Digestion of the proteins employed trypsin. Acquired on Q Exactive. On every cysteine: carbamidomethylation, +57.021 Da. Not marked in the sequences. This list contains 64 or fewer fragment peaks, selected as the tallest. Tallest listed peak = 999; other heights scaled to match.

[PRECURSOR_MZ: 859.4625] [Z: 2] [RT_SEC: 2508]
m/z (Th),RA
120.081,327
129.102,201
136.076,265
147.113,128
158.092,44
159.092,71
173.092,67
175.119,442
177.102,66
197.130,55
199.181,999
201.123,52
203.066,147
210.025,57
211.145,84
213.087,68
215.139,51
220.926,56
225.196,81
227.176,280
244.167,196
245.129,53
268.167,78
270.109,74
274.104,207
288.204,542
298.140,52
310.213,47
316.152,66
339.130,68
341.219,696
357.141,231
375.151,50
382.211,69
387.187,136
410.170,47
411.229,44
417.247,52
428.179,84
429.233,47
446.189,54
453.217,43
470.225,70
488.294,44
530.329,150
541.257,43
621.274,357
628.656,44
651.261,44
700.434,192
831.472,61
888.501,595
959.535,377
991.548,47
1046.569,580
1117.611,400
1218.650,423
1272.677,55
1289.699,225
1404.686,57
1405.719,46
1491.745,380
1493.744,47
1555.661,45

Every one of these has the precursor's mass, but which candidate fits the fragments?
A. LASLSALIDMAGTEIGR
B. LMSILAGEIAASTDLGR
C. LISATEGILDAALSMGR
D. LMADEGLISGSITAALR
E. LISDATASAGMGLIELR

E; LISDATASAGMGLIELR. In terms of matched b and y ions, the counts are 1 for A, 2 for B, 4 for C, 3 for D and 15 for E.

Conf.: 99%
What each peak is:
| m/z | ion |
|---|---|
| 158.092 | y1-NH3 |
| 173.092 | AT internal |
| 175.119 | y1 |
| 199.181 | a2 |
| 201.123 | IS internal |
| 203.066 | SD internal |
| 227.176 | b2 |
| 274.104 | SDA internal |
| 288.204 | y2 |
| 298.140 | ISD-H2O internal |
| 316.152 | ISD internal |
| 375.151 | SDAT internal |
| 387.187 | ISDA internal |
| 411.229 | b4-H2O |
| 417.247 | y3 |
| 429.233 | b4 |
| 530.329 | y4 |
| 700.434 | y6 |
| 831.472 | y7 |
| 888.501 | y8 |
| 959.535 | y9 |
| 1046.569 | y10 |
| 1117.611 | y11 |
| 1218.650 | y12 |
| 1272.677 | y13-NH3 |
| 1289.699 | y13 |
| 1491.745 | y15 |